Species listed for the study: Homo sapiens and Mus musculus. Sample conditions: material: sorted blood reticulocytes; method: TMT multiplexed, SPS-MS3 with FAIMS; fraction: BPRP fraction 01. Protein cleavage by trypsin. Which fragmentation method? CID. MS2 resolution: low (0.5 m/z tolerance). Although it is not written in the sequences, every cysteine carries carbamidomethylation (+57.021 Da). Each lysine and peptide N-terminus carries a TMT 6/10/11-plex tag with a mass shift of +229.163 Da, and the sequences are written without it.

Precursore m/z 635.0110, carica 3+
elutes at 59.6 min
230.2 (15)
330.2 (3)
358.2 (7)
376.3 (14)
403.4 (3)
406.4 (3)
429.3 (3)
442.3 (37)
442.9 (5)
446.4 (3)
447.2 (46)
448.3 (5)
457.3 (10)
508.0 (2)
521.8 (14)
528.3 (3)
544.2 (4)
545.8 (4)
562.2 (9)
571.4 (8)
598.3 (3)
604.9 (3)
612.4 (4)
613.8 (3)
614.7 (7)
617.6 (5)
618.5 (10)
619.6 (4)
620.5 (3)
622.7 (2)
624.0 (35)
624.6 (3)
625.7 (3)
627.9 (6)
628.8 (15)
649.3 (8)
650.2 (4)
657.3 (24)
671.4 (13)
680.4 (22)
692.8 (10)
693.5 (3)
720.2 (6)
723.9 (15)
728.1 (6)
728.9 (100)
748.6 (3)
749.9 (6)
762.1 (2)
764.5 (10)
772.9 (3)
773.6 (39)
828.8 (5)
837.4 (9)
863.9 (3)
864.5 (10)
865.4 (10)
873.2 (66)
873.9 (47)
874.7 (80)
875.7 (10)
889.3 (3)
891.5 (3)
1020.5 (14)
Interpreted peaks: -
Peptide call: no confident match
Observed mass: 1902.011 Da